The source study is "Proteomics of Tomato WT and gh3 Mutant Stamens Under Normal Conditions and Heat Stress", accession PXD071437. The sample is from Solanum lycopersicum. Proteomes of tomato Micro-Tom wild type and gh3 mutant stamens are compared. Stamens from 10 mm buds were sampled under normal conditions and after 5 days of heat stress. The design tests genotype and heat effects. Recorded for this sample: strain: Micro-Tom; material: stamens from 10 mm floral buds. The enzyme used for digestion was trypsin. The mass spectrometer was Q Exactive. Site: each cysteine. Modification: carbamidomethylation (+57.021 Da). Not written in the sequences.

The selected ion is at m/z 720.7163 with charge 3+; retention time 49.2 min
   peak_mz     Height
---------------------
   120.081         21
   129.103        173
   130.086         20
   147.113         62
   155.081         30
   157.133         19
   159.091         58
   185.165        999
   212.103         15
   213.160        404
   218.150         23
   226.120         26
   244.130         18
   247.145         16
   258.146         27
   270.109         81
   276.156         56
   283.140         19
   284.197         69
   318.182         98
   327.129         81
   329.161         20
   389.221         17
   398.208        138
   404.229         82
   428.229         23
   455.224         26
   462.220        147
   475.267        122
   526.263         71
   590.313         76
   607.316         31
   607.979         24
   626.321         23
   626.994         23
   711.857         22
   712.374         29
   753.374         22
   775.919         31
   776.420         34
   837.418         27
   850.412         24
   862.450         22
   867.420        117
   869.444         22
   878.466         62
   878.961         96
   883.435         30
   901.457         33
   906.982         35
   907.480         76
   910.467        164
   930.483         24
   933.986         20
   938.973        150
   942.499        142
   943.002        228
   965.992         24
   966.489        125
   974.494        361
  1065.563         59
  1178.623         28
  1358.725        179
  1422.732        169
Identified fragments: 147.113 = y1 +K, 276.156 = y2 +E, 462.220 = y4 +GE, 590.313 = y5 +K, 753.374 = y6 +Y, 867.420 = y7 +N, 966.489 = y8 +V, 1065.563 = y9 +V, 1422.732 = y12 +PM(ox)I, 775.919 = y13++ +K, 910.467 = y16++ +PGD, 938.973 = y17++ +G, 626.321 = y17+++, 974.494 = y18++ +A, 213.160 = b2 +VI, 284.197 = b3 +A, 878.466 = b17++, 943.002 = b18++ +E, 129.103 = y1-H2O, 130.086 = y1-NH3, 258.146 = y2-H2O, 1358.725 = y12-CH4SO, 901.457 = y16-H2O++, 906.982 = y17-CH4SO++, 942.499 = y18-CH4SO++, 965.992 = y18-NH3++, 933.986 = b18-H2O++, 185.165 = a2, 155.081 = GP internal, 212.103 = GPG internal, 226.120 = AGP internal, 244.130 = DK internal, 270.109 = PGD internal, 283.140 = AGPG internal, 327.129 = GPGD internal, 776.420 = y13++ M+1, 878.961 = b17++ M+1
Assignment: VIAGPGDKPM(ox)IVVNYKGEEK 99%
PTMs: oxidation on M10; Chemical formula: C96H158N24O30S; Precursor error: -1.2 ppm; Intensity explained: 80%; Bond coverage: 14 of 19; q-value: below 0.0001; Precursor neutral mass: 2159.127 Da; Residues the ladder does not order: V1-I2, P5-D7, P9-I11